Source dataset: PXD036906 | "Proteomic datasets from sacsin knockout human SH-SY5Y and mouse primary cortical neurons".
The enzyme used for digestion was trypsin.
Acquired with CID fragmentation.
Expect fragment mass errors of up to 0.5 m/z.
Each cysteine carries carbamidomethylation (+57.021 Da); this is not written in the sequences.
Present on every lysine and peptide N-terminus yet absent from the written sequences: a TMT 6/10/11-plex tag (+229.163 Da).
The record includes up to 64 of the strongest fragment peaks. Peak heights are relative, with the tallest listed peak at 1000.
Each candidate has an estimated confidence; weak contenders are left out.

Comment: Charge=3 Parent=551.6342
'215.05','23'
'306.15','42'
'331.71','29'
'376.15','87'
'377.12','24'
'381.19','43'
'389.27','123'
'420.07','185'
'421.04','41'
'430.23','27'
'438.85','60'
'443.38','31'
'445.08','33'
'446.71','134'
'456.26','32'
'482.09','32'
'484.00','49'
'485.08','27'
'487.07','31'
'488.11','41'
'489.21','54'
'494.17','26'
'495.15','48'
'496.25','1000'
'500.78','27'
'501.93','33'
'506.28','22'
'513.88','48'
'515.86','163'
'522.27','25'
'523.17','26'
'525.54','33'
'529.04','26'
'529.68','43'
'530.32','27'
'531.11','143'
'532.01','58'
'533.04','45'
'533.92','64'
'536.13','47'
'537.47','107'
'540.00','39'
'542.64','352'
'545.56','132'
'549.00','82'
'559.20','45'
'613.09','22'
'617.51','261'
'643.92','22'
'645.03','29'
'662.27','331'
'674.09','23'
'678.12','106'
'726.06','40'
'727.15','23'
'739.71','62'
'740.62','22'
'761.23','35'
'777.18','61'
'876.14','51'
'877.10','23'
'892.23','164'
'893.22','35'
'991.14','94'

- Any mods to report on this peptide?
  None.

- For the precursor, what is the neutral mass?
  1651.881 Da = 3 × (m/z − 1.00728).

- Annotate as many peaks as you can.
  420.07 (y3); 549.00 (y4); 662.27 (y5); 761.23 (y6); 876.14 (y7); 488.11 (y8^2+); 531.11 (b3); 678.12 (b4); 777.18 (b5); 389.27 (b5^2+); 892.23 (b6); 446.71 (b6^2+); 496.25 (b7^2+); 674.09 (b10^2+); 645.03 (y5-NH3); 545.56 (prec-H2O^3+); 421.04 (y3 isotope); 877.10 (y7 isotope); 893.22 (b6 isotope)

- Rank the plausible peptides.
  STLFVDVLENMR [0.99]

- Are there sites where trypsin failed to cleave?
  Zero missed sites.

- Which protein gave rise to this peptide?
  Protocadherin Fat 4 (Fat4, Q2PZL6), residues 1318 to 1329.